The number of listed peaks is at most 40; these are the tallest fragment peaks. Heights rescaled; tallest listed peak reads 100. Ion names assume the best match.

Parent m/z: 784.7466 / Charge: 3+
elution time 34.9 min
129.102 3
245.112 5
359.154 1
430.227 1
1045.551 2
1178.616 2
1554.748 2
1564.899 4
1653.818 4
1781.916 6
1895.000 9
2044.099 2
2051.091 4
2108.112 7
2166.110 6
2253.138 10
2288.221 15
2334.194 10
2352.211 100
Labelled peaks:
  245.11 y2
  1178.62 y10
  1554.75 y13
  1653.82 y14
  1781.92 y15
  1895.00 y16
  2051.09 y18
  2166.11 y19
  2253.14 y20
  359.15 b4
  2108.11 b19
  2044.10 b19-CH4SO
  1045.55 b19-H2O²⁺
  2352.21 parent
Best match: VSDGVIKVFNDM(+15.99)KVRKSSTPE, high, 99%
Intensity explained: 83%; Protein: Cofilin-1 (CFL1, Q5E9F7); Protein's organism: Bos taurus

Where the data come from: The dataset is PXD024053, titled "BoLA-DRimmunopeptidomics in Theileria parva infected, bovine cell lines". Organism of origin: Bos taurus. The workflow contained no protease digestion step.